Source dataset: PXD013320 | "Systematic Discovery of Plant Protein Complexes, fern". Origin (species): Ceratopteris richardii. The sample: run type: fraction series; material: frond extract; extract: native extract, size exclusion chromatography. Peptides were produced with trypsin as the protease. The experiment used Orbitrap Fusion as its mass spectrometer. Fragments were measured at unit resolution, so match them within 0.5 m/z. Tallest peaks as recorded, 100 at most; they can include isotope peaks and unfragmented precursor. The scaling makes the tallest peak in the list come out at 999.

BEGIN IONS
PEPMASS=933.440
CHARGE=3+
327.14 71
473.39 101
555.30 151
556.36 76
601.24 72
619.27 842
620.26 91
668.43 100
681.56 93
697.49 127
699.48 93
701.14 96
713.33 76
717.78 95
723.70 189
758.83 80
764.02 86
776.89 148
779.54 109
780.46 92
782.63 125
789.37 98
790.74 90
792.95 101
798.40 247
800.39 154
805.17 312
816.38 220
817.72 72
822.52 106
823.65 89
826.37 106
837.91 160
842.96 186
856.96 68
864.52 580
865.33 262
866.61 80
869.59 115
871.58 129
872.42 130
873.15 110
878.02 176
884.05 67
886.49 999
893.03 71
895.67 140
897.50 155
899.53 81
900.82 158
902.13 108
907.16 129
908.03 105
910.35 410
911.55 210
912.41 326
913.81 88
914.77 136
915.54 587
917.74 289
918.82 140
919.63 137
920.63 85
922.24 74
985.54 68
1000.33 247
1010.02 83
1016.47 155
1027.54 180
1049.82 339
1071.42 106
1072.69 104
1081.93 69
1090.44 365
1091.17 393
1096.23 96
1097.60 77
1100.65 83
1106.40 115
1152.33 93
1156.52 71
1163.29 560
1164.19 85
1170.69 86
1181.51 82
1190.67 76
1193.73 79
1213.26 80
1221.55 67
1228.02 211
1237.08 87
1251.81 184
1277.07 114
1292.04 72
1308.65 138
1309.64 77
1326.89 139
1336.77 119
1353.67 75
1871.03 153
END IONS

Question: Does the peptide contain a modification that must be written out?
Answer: Yes, as follows: oxidation on M22.

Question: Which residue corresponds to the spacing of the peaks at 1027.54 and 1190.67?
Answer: Observed difference: 163.13. Matching residue: tyrosine (Y). Residue mass: 163.06.

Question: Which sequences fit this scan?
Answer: DASAENIVQSHVGHYYVPPDPM(+15.99)EVK (confidence 0.99)

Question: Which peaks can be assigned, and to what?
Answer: y(5) (619.27), y(9) (1027.54), y(10) (1190.67), y(11) (1353.67), y(17)++ (1000.33), y(18)++ (1049.82), y(19)++ (1106.40), y(20)++ (1163.29), y(21)++ (1228.02), y(23)+++ (871.58), b(7) (701.14), b(8) (800.39), b(12) (1251.81), b(13) (1308.65), b(14)++ (723.70), b(15)++ (805.17), b(16)++ (886.49), b(20)++ (1090.44), b(23)++ (1277.07), b(24)++ (1326.89), y(5)-H2O (601.24), b(4)-H2O (327.14), b(9)-H2O or y(8)-H2O (910.35), y(16) or b(17) (1871.03), y(5) M+1 (620.26), b(13) M+1 (1309.64)

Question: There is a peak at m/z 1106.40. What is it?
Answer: m/z 1106.40 is identified as y(19)++, representing the last 19 residues (IVQSHVGHYYVPPDPMEVK), charge 2+.

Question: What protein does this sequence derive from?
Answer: Ureidoglycolate hydrolase (KP509_04G040400, A0A8T2V452), residues 136 to 160.